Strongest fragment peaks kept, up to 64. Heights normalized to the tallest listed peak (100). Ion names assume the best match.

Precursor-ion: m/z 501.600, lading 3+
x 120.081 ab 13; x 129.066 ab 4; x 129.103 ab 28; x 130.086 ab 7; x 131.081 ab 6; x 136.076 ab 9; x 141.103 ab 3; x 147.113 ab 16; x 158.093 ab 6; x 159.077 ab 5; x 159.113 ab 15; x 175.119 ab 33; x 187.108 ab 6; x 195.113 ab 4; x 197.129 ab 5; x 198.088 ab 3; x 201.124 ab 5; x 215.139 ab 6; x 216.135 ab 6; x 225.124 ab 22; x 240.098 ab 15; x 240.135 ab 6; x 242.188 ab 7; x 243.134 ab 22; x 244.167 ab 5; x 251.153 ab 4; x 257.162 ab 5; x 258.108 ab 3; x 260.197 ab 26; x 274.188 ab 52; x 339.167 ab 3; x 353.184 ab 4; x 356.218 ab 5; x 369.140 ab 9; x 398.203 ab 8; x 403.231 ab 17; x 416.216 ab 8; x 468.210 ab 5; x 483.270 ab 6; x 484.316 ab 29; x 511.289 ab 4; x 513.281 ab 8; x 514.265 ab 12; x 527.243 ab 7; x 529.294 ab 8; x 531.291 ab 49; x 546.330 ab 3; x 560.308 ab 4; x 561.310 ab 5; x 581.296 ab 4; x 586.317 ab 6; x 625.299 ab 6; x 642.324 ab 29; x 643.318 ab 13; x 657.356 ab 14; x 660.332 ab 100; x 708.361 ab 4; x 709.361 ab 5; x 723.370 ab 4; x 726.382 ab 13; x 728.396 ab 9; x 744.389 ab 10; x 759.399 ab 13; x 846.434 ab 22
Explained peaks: y1 +R = 175.119, y2 +V = 274.188, y3 +E = 403.231, y4 +Q = 531.291, y5 +E = 660.332, y6 +V = 759.399, y7 +S = 846.434, b2 +AS = 159.077, b4 +KE = 416.216, b5 +L = 529.294, b6 +Q = 657.356, b7 +S = 744.389, y1-NH3 = 158.093, y2-NH3 = 257.162, y4-H2O = 513.281, y4-NH3 = 514.265, y5-H2O = 642.324, b4-H2O = 398.203, b5-H2O = 511.289, b7-H2O = 726.382, a2 = 131.081, internal-SV-CO = 159.113, internal-SV = 187.108, internal-EL-CO = 215.139, internal-SK = 216.135, internal-EL-H2O = 225.124, internal-EQ-H2O = 240.098, internal-EL = 243.134, internal-EQ = 258.108
Best match: ASKELQSVEQEVR, almost certain
Modified residues: none; Source protein: FAST kinase domain-containing protein 4 (TBRG4, Q969Z0); Residues: 161-173; Organism: Homo sapiens; Observed mass: 1501.778 Da; Stretches of unproven order: A1-S2, K3-E4

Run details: Species of origin: Homo sapiens. Proteins were cut into peptides with trypsin. Acquired with HCD fragmentation.